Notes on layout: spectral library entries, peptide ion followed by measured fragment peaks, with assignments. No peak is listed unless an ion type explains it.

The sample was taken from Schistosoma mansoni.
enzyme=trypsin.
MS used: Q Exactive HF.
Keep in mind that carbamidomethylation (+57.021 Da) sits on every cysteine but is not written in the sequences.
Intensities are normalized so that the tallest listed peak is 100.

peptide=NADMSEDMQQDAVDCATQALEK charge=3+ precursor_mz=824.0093
1. m/z 186.087 (I=26) = b2
2. m/z 219.079 (I=4) = int. MS
3. m/z 244.092 (I=11) = int. QD
4. m/z 247.075 (I=4) = int. DM
5. m/z 258.144 (I=6) = y2-H2O
6. m/z 276.154 (I=4) = y2
7. m/z 301.113 (I=21) = b3
8. m/z 301.150 (I=3) = int. ATQ
9. m/z 315.130 (I=3) = int. QDA
10. m/z 332.108 (I=5) = int. SED
11. m/z 375.134 (I=6) = int. DMQ
12. m/z 389.238 (I=7) = y3
13. m/z 432.155 (I=6) = b4
14. m/z 460.274 (I=25) = y4
15. m/z 501.174 (I=3) = b5-H2O
16. m/z 588.340 (I=4) = y5
17. m/z 689.378 (I=31) = y6
18. m/z 760.417 (I=22) = y7
19. m/z 763.254 (I=20) = b7
20. m/z 894.296 (I=7) = b8
21. m/z 920.443 (I=28) = y8
22. m/z 1035.473 (I=100) = y9
23. m/z 1134.543 (I=26) = y10
24. m/z 1205.583 (I=16) = y11
25. m/z 1320.614 (I=23) = y12
Reliability: 99%

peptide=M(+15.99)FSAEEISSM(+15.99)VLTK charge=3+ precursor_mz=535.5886
1. m/z 120.080 (I=63) = imm. F
2. m/z 130.086 (I=7) = y1-NH3
3. m/z 147.113 (I=33) = y1
4. m/z 248.161 (I=27) = y2
5. m/z 267.116 (I=16) = a2
6. m/z 295.111 (I=26) = b2
7. m/z 322.104 (I=6) = int. SSM(+15.99)
8. m/z 334.143 (I=7) = int. SM(+15.99)V
9. m/z 361.244 (I=15) = y3
10. m/z 364.133 (I=7) = b3-H2O
11. m/z 421.176 (I=14) = int. SSM(+15.99)V
12. m/z 460.309 (I=9) = y4
13. m/z 582.222 (I=13) = b5
14. m/z 607.346 (I=6) = y5
15. m/z 694.383 (I=29) = y6
16. m/z 711.262 (I=16) = b6
17. m/z 717.410 (I=64) = y7-CH4SO
18. m/z 781.411 (I=100) = y7
Reliability: 99%

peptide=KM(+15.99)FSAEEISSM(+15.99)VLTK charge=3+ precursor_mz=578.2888
1. m/z 120.080 (I=44) = imm. F
2. m/z 129.102 (I=52) = y1-H2O
3. m/z 130.086 (I=9) = y1-NH3
4. m/z 147.112 (I=18) = y1
5. m/z 173.128 (I=11) = int. IS-CO
6. m/z 197.128 (I=13) = int. LT-H2O
7. m/z 201.122 (I=5) = int. IS
8. m/z 212.139 (I=6) = b2-CH4SO
9. m/z 215.139 (I=6) = int. LT
10. m/z 248.160 (I=27) = y2
11. m/z 276.135 (I=7) = b2
12. m/z 322.105 (I=9) = int. SSM(+15.99)
13. m/z 334.141 (I=6) = int. SM(+15.99)V
14. m/z 361.244 (I=22) = y3
15. m/z 421.174 (I=10) = int. SSM(+15.99)V
16. m/z 423.206 (I=6) = b3
17. m/z 460.311 (I=13) = y4
18. m/z 581.273 (I=17) = b5
19. m/z 694.378 (I=17) = y6
20. m/z 710.317 (I=25) = b6
21. m/z 717.412 (I=61) = y7-CH4SO
22. m/z 775.361 (I=32) = b7-CH4SO
23. m/z 781.411 (I=100) = y7
24. m/z 839.359 (I=78) = b7
Reliability: 99%